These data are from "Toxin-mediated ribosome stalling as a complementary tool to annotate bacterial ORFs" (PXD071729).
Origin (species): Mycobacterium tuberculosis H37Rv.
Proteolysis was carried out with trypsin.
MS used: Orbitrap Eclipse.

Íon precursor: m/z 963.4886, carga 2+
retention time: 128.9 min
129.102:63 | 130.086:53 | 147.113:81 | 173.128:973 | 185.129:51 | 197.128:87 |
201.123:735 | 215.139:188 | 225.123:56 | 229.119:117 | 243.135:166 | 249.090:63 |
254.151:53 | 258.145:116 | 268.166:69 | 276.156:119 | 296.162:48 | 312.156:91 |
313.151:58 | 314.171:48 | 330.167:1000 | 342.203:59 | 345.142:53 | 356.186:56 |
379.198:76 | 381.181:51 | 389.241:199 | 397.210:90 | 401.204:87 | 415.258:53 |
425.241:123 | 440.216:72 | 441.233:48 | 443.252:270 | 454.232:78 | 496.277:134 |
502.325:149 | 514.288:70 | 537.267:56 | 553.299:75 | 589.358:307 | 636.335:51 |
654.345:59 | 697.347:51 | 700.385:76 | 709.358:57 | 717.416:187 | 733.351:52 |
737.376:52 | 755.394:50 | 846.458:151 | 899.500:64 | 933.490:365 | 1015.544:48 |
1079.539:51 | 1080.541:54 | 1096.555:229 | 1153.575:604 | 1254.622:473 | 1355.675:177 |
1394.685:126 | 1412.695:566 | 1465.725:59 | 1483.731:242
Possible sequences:
  TVELAGTTGYSEQSLLEK [secure, 99%]
Mods: none
Chemical formula: C83H136N20O32
Monoisotopic mass: 1924.9630 Da
Error: -0.2 ppm
Intensity explained: 87%
Backbone bonds with an ion: 16 of 17
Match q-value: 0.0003
Protein: Probable acyl-CoA dehydrogenase FadE23 (fadE23, P95186)
Taxon: Mycobacterium tuberculosis
Precursor neutral mass: 1924.963 Da
Stretches of unproven order: T1-V2
Interpreted peaks: y1-H2O 129.102, y1-NH3 130.086, y1 147.113, a2 173.128, int(LA) 185.129, b2 201.123, int(EL-CO) 215.139, int(EL-H2O) 225.123, int(VE) 229.119, int(EL) 243.135, y2-H2O 258.145, y2 276.156, int(ELA-H2O) 296.162, b3-H2O 312.156, int(ELA) 314.171, b3 330.167, int(VEL) 342.203, int(SEQ) 345.142, y3 389.241, a4 415.258, b4-H2O 425.241, b4 443.252, b5-H2O 496.277, y4 502.325, b5 514.288, b6-H2O 553.299, y5 589.358, b7-H2O 654.345, y6-NH3 700.385, y6 717.416, b8-H2O 755.394, y7 846.458, y8 933.490, y9-NH3 1079.539, y9-NH3+i 1080.541, y9 1096.555, y10 1153.575, y11 1254.622, y12 1355.675, y13-H2O 1394.685, y13 1412.695, y14-H2O 1465.725, y14 1483.731